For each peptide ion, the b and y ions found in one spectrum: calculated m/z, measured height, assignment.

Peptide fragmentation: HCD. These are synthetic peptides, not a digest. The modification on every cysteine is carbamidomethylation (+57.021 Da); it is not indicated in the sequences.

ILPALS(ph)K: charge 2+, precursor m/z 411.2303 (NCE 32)
147.113[490] <y1>
227.175[770] <b2>
298.146[60] <y5++>
314.111[170] <y2>
498.232[70] <y4>
595.285[1000] <y5>
708.369[220] <y6>

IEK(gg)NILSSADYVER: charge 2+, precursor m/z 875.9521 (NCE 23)
175.119[90] <y1>
243.134[30] <b2>
304.162[110] <y2>
403.230[100] <y3>
485.272[260] <b3>
566.293[160] <y4>
599.315[140] <b4>
681.320[100] <y5>
712.399[530] <b5>
752.357[130] <y6>
754.889[790] <y12++>
819.410[230] <y13++>
825.483[420] <b6>
839.389[370] <y7>
912.515[170] <b7>
926.421[860] <y8>
999.547[70] <b8>
1039.505[1000] <y9>
1070.584[60] <b9>
1152.589[270] <y10>
1185.611[80] <b10>
1266.632[380] <y11>
1348.674[60] <b11>
1447.743[60] <b12>
1508.770[30] <y12>
1576.785[30] <b13>

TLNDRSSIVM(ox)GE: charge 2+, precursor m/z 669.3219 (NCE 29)
148.060[60] <y1>
205.082[170] <y2>
215.139[110] <b2>
352.117[630] <y3>
444.233[40] <b8++>
451.186[170] <y4>
493.767[70] <b9++>
567.285[60] <b10++>
774.374[180] <b7>
887.458[790] <b8>
986.527[1000] <b9>
1123.505[240] <y10>
1133.562[180] <b10>

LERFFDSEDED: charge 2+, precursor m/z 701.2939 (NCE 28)
134.045[210] <y1>
243.134[80] <b2>
263.087[110] <y2>
347.190[10] <b5++>
378.114[80] <y3>
399.235[190] <b3>
404.703[40] <b6++>
448.219[50] <b7++>
507.157[20] <y4>
512.740[60] <b8++>
546.303[100] <b4>
570.254[220] <b9++>
594.189[40] <y5>
634.775[20] <b10++>
693.372[380] <b5>
808.399[750] <b6>
895.431[370] <b7>
1024.473[650] <b8>
1139.500[1000] <b9>
1159.454[50] <y9>
1268.543[60] <b10>
1288.496[20] <y10>

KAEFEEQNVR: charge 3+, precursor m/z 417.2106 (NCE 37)
175.119[1000] <y1>
200.139[180] <b2>
274.187[450] <y2>
329.182[340] <b3>
388.230[770] <y3>
476.250[380] <b4>
516.289[530] <y4>
605.293[140] <b5>
645.331[230] <y5>
734.336[50] <b6>
774.374[20] <y6>

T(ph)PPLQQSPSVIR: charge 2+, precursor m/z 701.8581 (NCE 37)
175.119[180] <y1>
288.203[40] <y2>
514.298[20] <y9++>
562.825[150] <y10++>
571.356[220] <y5>
611.351[790] <y11++>
658.388[350] <y6>
786.447[460] <y7>
914.505[510] <y8>
1027.589[940] <y9>
1124.642[1000] <y10>
1221.695[40] <y11>

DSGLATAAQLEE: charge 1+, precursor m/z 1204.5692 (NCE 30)
260.088[231] <b3>
373.172[711] <b4>
390.187[192] <y3>
444.209[769] <b5>
545.257[558] <b6>
616.294[885] <b7>
687.331[1000] <b8>
815.389[385] <b9>
928.473[500] <b10>